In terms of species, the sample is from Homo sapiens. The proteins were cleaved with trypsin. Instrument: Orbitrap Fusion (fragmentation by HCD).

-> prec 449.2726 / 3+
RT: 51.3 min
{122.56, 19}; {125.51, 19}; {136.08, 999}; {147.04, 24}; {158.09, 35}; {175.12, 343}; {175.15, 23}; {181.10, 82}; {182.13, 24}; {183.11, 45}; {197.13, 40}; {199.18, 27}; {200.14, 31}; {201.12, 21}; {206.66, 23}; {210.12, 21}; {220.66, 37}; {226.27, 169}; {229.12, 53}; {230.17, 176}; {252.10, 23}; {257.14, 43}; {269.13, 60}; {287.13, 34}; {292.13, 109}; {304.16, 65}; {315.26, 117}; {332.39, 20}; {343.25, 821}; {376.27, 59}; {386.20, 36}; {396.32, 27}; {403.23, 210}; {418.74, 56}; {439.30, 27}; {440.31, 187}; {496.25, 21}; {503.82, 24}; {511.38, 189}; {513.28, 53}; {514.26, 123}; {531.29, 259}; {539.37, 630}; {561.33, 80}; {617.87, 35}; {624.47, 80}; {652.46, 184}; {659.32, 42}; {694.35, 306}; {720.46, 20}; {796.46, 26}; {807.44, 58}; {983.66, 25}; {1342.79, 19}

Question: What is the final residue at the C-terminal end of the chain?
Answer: Arginine, i.e. R.

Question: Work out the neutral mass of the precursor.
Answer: The calculation (m/z − 1.00728) × 3 returns 1344.796 Da.

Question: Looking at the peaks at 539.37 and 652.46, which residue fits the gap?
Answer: Between the peaks lies a gap of 113.09, matching leucine or isoleucine (L/I), for which the residue mass is 113.08.

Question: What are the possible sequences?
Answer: [+229.1629]-LPVLYQVER
Posterior probability: 99%

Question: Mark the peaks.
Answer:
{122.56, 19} ?; {125.51, 19} ?; {136.08, 999} imm. Y; {147.04, 24} ?; {158.09, 35} y1-NH3; {175.12, 343} y1; {175.15, 23} ?; {181.10, 82} ?; {182.13, 24} ?; {183.11, 45} ?; {197.13, 40} PV internal; {199.18, 27} ?; {200.14, 31} ?; {201.12, 21} VE-CO internal; {206.66, 23} ?; {210.12, 21} ?; {220.66, 37} ?; {226.27, 169} ?; {229.12, 53} VE internal; {230.17, 176} cleaved tag; {252.10, 23} ?; {257.14, 43} y4-H2O++; {269.13, 60} ?; {287.13, 34} y2-NH3; {292.13, 109} YQ internal; {304.16, 65} y2; {315.26, 117} a1; {332.39, 20} ?; {343.25, 821} b1; {376.27, 59} ?; {386.20, 36} y3-NH3; {396.32, 27} ?; {403.23, 210} y3; {418.74, 56} ?; {439.30, 27} ?; {440.31, 187} b2; {496.25, 21} ?; {503.82, 24} ?; {511.38, 189} a3; {513.28, 53} y4-H2O; {514.26, 123} y4-NH3; {531.29, 259} y4; {539.37, 630} b3; {561.33, 80} ?; {617.87, 35} ?; {624.47, 80} a4; {652.46, 184} b4; {659.32, 42} ?; {694.35, 306} y5; {720.46, 20} ?; {796.46, 26} ?; {807.44, 58} y6; {983.66, 25} ?; {1342.79, 19} ?

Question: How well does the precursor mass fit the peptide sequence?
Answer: Computed m/z 449.2729, giving -0.6 ppm error.